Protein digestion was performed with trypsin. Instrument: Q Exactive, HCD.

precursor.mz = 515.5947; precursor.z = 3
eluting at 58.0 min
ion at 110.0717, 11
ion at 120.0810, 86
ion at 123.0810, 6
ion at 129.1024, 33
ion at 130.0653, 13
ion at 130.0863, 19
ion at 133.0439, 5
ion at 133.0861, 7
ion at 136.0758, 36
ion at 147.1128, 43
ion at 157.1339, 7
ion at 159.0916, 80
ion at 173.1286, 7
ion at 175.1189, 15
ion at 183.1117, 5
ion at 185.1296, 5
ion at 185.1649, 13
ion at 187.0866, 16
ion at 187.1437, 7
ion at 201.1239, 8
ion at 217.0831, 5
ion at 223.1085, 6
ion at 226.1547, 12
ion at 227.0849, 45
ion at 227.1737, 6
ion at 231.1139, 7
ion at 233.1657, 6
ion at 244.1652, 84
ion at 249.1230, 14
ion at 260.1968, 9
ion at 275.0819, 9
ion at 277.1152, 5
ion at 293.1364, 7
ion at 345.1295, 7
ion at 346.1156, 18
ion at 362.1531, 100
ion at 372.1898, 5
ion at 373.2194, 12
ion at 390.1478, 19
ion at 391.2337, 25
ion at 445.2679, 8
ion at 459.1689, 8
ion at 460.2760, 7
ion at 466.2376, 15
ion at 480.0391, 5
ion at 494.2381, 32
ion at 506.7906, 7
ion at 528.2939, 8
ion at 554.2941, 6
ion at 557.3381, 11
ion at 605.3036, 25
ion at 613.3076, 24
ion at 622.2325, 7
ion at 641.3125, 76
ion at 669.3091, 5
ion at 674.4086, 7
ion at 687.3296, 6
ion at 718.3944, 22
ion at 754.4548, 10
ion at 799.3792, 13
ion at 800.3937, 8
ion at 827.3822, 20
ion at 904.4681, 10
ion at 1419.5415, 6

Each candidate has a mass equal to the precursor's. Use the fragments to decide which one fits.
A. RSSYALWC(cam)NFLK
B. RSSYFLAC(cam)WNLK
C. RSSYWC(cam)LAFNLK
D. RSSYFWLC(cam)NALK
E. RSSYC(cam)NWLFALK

Best fit: D

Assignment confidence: confident
Matched peaks: 120.0810 (immonium F), 159.0916 (immonium W), 641.3125 (b5), 147.1128 (y1), 136.0758 (immonium Y), 129.1024 (y1-H2O), 494.2381 (b4), 605.3036 (y5), 613.3076 (a5), 718.3944 (y6), 827.3822 (b6), 130.0863 (y1-NH3), 346.1156 (int. C(cam)NA), 466.2376 (a4), 904.4681 (y7), 260.1968 (y2), 133.0439 (immonium C(cam))